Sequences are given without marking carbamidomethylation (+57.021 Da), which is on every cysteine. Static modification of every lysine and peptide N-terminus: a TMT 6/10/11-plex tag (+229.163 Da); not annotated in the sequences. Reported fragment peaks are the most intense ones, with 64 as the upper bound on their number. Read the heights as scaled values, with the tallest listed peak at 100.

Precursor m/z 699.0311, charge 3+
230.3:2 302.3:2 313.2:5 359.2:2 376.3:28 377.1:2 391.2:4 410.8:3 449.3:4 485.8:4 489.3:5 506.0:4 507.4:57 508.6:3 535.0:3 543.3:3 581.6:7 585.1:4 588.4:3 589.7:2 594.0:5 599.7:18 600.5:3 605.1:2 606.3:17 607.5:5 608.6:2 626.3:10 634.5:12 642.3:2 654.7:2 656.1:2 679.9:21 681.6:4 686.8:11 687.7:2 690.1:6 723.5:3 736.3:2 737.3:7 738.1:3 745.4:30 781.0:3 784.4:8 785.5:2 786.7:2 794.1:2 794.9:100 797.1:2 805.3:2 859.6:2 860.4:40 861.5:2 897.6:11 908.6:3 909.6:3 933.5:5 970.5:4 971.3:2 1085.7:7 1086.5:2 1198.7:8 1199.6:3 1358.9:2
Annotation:
mz,ion
376.3,y1 +K
507.4,y2 +M
606.3,y3 +V
897.6,y5 +CM
449.3,y5^2
626.3,b4
784.4,b6 +SA
970.5,b7 +W
485.8,b7^2
1085.7,b8 +D
543.3,b8^2
1198.7,b9 +I
599.7,b9^2
1358.9,b10 +C
679.9,b10^2
745.4,b11^2 +M
794.9,b12^2 +V
860.4,b13^2 +M
489.3,y2-H2O
588.4,y3-H2O
377.1,y1 M+1
508.6,y2 M+1
785.5,b6 M+1
971.3,b7 M+1
1199.6,b9 M+1
Best candidate: EGPISAWDICMVMK
P(correct): 99%
Mods: only the fixed ones
Elemental formula: C87[13C]8H153N19[15N]2O25S3
Theoretical neutral mass: 2094.0718 Da
Intensity explained: 75%
Backbone bonds with an ion: 9 of 13
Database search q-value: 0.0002
Protein match: Ornithine aminotransferase (PAPYR_2291, A0ABQ8URU6)
Taxon: Paratrimastix pyriformis
Precursor neutral mass: 2094.071 Da
Residues the ladder does not order: E1-I4, S5-A6

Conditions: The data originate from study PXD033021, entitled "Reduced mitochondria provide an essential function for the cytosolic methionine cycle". Species of origin: Paratrimastix pyriformis. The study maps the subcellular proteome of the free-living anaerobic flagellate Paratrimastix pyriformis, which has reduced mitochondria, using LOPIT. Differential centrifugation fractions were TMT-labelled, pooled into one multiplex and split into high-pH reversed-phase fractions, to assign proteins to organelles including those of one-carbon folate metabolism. Sample details: material: cells; tmt channels: differential centrifugation subcellular fractions (LOPIT). Digestion of the proteins employed trypsin. Instrument used: Orbitrap Fusion. Fragmentation used: CID. Fragment m/z values are accurate only to about 0.5.